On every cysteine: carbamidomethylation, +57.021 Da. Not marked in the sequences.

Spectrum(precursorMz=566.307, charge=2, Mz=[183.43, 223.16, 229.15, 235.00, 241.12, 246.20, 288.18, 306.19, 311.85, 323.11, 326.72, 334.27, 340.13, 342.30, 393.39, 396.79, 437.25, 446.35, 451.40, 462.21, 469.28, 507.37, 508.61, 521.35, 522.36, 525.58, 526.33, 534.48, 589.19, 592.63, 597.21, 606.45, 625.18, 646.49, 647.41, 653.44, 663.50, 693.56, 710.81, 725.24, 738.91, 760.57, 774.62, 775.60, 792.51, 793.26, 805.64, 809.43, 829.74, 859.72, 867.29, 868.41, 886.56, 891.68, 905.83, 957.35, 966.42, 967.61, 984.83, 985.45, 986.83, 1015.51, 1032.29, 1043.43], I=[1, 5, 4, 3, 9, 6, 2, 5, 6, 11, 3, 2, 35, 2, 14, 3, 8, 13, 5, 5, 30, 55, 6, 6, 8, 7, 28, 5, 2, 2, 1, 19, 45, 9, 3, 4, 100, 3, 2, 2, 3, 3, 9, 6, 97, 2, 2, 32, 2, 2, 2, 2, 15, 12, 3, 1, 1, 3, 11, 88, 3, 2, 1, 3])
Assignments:
| m/z | ion |
|---|---|
| 246.20 | y_2 |
| 393.39 | y_3 |
| 507.37 | y_4 |
| 606.45 | y_5 |
| 663.50 | y_6 |
| 792.51 | y_7 |
| 396.79 | y_7²⁺ |
| 891.68 | y_8 |
| 446.35 | y_8²⁺ |
| 241.12 | b_2 |
| 340.13 | b_3 |
| 469.28 | b_4 |
| 526.33 | b_5 |
| 625.18 | b_6 |
| 886.56 | b_8 |
| 985.45 | b_9 |
| 229.15 | y_2-NH3 |
| 646.49 | y_6-NH3 |
| 223.16 | b_2-H2O |
| 451.40 | b_4-H2O |
| 967.61 | b_9-H2O |
| 647.41 | y_6-NH3 M+1 |
Sequence: [Formyl]-VLVEGVNM[Oxidation]VK (confidence 0.90)
Modifications: formylation on the N-terminus and oxidation on M8
Calculated mass: 1130.6005 Da
Matched intensity: 76%
From protein: Large ribosomal subunit protein uL24 (rplX, P0CI78)
Taxon: Bacillus subtilis
Residues whose order the peaks leave open: V1-L2

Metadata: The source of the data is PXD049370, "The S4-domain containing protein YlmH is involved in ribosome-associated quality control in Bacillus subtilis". The material is from Bacillus subtilis subsp. subtilis str. 168. Conditions of this sample: strain: 168; material: cells; medium: LB; extract: anti-FLAG affinity pull-down, in-gel tryptic digest. The proteins were cleaved with trypsin. For these measurements the instrument was Q Exactive Plus. Fragments were measured at unit resolution, so match them within 0.5 m/z.